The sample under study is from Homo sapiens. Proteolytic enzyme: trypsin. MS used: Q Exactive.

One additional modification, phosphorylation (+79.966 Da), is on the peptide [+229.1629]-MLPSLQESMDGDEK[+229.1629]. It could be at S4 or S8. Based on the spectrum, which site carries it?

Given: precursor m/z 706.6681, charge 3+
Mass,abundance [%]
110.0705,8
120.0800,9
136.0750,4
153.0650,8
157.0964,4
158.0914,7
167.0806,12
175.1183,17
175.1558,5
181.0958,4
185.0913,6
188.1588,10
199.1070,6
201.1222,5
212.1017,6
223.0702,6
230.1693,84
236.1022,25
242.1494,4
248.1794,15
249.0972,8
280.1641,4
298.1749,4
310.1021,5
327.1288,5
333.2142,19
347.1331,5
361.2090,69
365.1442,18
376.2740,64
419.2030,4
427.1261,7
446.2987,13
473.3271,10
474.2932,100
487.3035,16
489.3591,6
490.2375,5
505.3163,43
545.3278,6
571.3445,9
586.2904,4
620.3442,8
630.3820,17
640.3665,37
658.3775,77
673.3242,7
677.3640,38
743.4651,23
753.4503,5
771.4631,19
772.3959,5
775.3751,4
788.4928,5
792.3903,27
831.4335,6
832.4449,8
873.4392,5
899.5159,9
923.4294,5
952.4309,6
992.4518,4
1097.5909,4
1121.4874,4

The modified site is S8, giving [+229.1629]-MLPSLQES[+79.9663]MDGDEK[+229.1629]. Localization to S8 is in line with b4 at 658.3775, b5 at 771.4631 and b6 at 899.5159; localization to S4 is not.

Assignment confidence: confident
Identified fragments: internal PS-CO = 157.10, internal PS-H2O = 167.08, internal PS = 185.09, internal SL = 201.12, intact tag = 230.17, internal LQ = 242.15, internal LPS-H2O = 280.16, internal LPS = 298.17, a1 = 333.21, b1 = 361.21, y1 = 376.27, a2 = 446.30, b2 = 474.29, y2-H2O = 487.30, y2 = 505.32, b3 = 571.34, y3 = 620.34, a4 = 630.38, b4-H2O = 640.37, b4 = 658.38, y4 = 677.36, a5 = 743.47, b5-H2O = 753.45, b5 = 771.46, y5 = 792.39, b6 = 899.52, y6 = 923.43, y7-H3PO4 = 992.45, b8-H3PO4 = 1097.59, y8-H3PO4 = 1121.49